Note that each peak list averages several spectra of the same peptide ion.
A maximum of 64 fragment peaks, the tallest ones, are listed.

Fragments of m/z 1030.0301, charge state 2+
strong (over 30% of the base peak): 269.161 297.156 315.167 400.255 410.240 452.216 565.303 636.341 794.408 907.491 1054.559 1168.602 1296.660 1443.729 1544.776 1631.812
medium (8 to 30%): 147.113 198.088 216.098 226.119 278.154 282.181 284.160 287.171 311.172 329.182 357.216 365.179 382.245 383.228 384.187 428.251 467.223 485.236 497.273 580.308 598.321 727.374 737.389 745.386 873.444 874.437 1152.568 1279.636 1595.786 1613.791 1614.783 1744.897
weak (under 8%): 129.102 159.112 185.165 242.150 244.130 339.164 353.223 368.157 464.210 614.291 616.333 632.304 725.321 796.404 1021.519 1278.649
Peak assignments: 147.113 = y1 | 278.154 = y2 | 452.216 = y4 | 565.303 = y5 | 636.341 = y6 | 737.389 = y7 | 794.408 = y8 | 907.491 = y9 | 1054.559 = y10 | 1168.602 = y11 | 1296.660 = y12 | 1443.729 = y13 | 1544.776 = y14 | 1631.812 = y15 | 1744.897 = y16 | 216.098 = b3 | 315.167 = b4 | 428.251 = b5 | 616.333 = b7 | 1152.568 = b11 | 129.102 = y1-H2O | 1278.649 = y12-H2O | 1279.636 = y12-NH3 | 1613.791 = y15-H2O | 1614.783 = y15-NH3 | 198.088 = b3-H2O | 297.156 = b4-H2O | 410.240 = b5-H2O | 497.273 = b6-H2O | 598.321 = b7-H2O | 745.386 = b8-H2O | 873.444 = b9-H2O | 874.437 = b9-NH3 | 287.171 = a4 | 400.255 = a5 | 1021.519 = p-NH3 2+ | 226.119 = int GSV-H2O | 244.130 = int GSV | 357.216 = int GSVL | 464.210 = int STFQ
Peptide call: AGSVLSTFQNFLGTALSSMK
Certainty: secure, 99%
Calculated mass: 2058.0456 Da; Backbone bonds with an ion: 16 of 19; Residues the ladder does not order: A1-S3

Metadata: The sample comes from Escherichia coli. Tandem mass spectra were obtained by HCD.